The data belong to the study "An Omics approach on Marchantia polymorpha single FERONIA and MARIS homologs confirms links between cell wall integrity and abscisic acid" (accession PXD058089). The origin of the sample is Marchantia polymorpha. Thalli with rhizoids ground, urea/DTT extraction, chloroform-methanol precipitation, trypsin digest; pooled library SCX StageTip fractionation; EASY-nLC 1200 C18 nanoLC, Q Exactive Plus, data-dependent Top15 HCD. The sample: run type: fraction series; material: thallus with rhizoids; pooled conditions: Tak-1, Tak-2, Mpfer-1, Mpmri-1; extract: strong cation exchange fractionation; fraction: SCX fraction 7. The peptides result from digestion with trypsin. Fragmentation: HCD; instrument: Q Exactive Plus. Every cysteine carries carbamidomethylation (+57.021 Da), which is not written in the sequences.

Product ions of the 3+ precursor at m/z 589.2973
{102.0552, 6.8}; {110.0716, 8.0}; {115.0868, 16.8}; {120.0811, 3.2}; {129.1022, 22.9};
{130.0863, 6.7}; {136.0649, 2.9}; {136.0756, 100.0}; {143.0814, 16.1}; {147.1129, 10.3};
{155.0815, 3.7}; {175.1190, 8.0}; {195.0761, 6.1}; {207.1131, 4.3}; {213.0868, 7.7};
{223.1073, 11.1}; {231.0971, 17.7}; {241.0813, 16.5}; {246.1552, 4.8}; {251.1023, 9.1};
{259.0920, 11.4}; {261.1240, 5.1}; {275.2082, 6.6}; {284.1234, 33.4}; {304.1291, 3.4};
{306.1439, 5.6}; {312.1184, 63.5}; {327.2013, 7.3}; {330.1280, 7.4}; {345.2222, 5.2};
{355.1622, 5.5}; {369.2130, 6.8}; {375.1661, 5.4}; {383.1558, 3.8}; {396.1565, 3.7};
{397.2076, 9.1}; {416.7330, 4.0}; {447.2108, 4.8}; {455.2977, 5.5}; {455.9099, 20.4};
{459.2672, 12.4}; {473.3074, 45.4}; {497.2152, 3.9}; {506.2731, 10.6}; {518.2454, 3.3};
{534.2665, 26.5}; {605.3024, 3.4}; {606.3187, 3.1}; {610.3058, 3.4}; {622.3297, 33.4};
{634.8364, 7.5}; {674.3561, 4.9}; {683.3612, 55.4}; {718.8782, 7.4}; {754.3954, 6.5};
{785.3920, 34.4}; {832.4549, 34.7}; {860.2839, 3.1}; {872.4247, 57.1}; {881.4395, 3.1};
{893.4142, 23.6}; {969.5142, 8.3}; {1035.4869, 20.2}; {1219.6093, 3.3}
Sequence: EEAAPGEIHPFDPTKK (prob. 99%)
Modifications: none | Elemental formula: C79H120N20O26 | Theoretical neutral mass: 1764.8683 Da | Precursor mass error: +1.0 ppm | Matched intensity: 49% | Protein: Eukaryotic translation initiation factor 2 subunit beta (AXG93_1024s1010, A0A176VPK6) | Position in protein: 15-30
Peak assignments: {"a1": 102.0552, "H immonium": 110.0716, "F immonium": 120.0811, "y1-H2O": 129.1022, "y1-NH3": 130.0863, "y1": 147.1129, "a2": 231.0971, "b2-H2O": 241.0813, "b2": 259.0920, "y2": 275.2082, "internal PGE": 284.1234, "b3-H2O": 312.1184, "internal PTK": 327.2013, "b3": 330.1280, "internal APGE": 355.1622, "b4-H2O": 383.1558, "internal PGEI": 397.2076, "y7++": 416.7330, "y4-H2O": 455.2977, "y4": 473.3074, "internal HPFD": 497.2152, "internal PGEIH": 534.2665, "y10++": 606.3187, "y11++": 634.8364, "y12-H2O++": 674.3561, "y12++": 683.3612, "y13++": 718.8782, "y14++": 754.3954, "y7": 832.4549, "y8": 969.5142}